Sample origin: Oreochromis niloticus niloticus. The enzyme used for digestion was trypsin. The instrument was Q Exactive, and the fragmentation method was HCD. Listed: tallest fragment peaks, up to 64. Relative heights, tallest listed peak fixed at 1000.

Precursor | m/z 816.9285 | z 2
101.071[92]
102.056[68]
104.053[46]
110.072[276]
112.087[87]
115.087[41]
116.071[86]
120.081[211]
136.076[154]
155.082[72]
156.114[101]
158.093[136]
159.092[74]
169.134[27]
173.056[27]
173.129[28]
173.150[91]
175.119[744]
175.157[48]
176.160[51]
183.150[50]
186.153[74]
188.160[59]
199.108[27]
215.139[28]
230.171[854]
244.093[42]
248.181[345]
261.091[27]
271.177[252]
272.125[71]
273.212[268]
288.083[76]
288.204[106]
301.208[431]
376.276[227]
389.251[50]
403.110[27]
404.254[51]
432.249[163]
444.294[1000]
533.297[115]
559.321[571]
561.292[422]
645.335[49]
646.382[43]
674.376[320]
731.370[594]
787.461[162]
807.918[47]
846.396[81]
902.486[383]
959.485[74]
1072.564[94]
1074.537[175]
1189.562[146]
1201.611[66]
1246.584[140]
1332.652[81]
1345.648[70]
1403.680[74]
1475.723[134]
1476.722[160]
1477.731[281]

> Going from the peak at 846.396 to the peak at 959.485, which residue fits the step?
Peak-to-peak difference 113.089; matches leucine or isoleucine (L/I), residue mass 113.084.

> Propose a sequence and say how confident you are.
(+229.16)-AMELLDGDDGVLR 99%

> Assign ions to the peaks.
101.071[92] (n/a)
102.056[68] (E immonium)
104.053[46] (M immonium)
110.072[276] (n/a)
112.087[87] (R-NH3 immonium)
115.087[41] (n/a)
116.071[86] (n/a)
120.081[211] (n/a)
136.076[154] (n/a)
155.082[72] (n/a)
156.114[101] (n/a)
158.093[136] (y1-NH3)
159.092[74] (n/a)
169.134[27] (n/a)
173.056[27] (int(DG))
173.129[28] (n/a)
173.150[91] (n/a)
175.119[744] (y1)
175.157[48] (n/a)
176.160[51] (n/a)
183.150[50] (n/a)
186.153[74] (n/a)
188.160[59] (n/a)
199.108[27] (n/a)
215.139[28] (n/a)
230.171[854] (whole tag)
244.093[42] (n/a)
248.181[345] (n/a)
261.091[27] (int(ME))
271.177[252] (y2-NH3)
272.125[71] (int(DGV))
273.212[268] (a1)
288.083[76] (int(DGD))
288.204[106] (y2)
301.208[431] (b1)
376.276[227] (n/a)
389.251[50] (n/a)
403.110[27] (int(DGDD))
404.254[51] (a2)
432.249[163] (b2)
444.294[1000] (y4)
533.297[115] (a3)
559.321[571] (y5)
561.292[422] (b3)
645.335[49] (n/a)
646.382[43] (a4)
674.376[320] (b4)
731.370[594] (y7)
787.461[162] (b5)
807.918[47] (p-H2O^2+)
846.396[81] (y8)
902.486[383] (b6)
959.485[74] (y9)
1072.564[94] (y10)
1074.537[175] (b8)
1189.562[146] (b9)
1201.611[66] (y11)
1246.584[140] (b10)
1332.652[81] (y12)
1345.648[70] (b11)
1403.680[74] (n/a)
1475.723[134] (n/a)
1476.722[160] (n/a)
1477.731[281] (n/a)